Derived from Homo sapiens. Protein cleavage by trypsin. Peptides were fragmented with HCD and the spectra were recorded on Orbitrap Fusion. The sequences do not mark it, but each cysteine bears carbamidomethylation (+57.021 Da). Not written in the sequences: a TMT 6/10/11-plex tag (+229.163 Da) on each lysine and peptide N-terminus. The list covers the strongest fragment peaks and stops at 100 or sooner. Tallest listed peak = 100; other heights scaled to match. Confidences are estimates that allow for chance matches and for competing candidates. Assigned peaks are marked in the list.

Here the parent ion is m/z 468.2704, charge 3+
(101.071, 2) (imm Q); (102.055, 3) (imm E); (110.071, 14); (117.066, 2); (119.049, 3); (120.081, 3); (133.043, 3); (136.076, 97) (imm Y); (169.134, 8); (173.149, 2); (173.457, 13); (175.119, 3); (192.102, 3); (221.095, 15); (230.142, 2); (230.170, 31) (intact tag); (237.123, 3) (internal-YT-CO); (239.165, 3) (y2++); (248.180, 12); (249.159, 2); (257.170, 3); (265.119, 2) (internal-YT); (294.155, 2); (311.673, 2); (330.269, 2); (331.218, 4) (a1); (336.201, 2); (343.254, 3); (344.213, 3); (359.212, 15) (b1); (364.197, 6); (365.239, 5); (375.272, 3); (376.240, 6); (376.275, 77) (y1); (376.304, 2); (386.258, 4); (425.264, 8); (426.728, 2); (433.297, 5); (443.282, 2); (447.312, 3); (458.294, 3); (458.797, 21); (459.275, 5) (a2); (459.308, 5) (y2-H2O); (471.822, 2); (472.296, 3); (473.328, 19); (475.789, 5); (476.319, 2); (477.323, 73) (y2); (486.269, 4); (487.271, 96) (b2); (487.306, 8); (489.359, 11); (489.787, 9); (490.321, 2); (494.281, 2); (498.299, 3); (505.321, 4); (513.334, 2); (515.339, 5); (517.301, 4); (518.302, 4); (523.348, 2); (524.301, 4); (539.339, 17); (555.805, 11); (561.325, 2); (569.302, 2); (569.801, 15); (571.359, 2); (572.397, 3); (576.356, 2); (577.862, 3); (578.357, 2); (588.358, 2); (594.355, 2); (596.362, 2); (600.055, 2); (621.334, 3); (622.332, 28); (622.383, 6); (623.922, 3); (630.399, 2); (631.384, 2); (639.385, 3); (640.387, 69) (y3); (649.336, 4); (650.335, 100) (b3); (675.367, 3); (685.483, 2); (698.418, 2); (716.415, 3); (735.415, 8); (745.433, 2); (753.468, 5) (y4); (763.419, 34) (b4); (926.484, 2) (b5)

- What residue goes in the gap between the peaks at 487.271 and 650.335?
  The gap equals 163.064 and corresponds to tyrosine (Y), which has a residue mass of 163.063.

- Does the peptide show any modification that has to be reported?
  None.

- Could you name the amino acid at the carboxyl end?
  K, that is, lysine.

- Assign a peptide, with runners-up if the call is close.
    EQYLYTK, 99%

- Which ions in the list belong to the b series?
  b1, b2, b3, b4 and b5.

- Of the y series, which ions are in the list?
  y1, y2, y3 and y4.